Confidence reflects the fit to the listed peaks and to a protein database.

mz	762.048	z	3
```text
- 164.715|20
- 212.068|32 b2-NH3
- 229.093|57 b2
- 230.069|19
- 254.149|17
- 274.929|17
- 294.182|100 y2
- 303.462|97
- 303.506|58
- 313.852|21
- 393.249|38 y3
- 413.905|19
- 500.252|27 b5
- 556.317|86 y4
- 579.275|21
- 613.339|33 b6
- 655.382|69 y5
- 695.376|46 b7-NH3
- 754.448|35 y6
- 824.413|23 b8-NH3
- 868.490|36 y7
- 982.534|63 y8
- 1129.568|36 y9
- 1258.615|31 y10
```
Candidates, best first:
- NNTGLLVENAEM[Oxidation]NNVVYVFK - very strong, 99%
Modifications: oxidation on M12
Chemical formula: C100H158N26O33S
Theoretical neutral mass: 2283.1205 Da
Share of listed intensity explained: 71%
Bond coverage: 12 of 19
Protein: Adenylyl cyclase-associated protein (capt, Q9VPX6)
Protein positions: 644-663
Organism: Drosophila melanogaster
Observed mass: 2283.122 Da
Order not fixed by the main ion series: T3-L5, V7-A10, F19-K20

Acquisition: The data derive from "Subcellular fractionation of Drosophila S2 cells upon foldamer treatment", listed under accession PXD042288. Organism(s): Drosophila melanogaster. The protease used was trypsin. Measured on Q Exactive HF (HCD).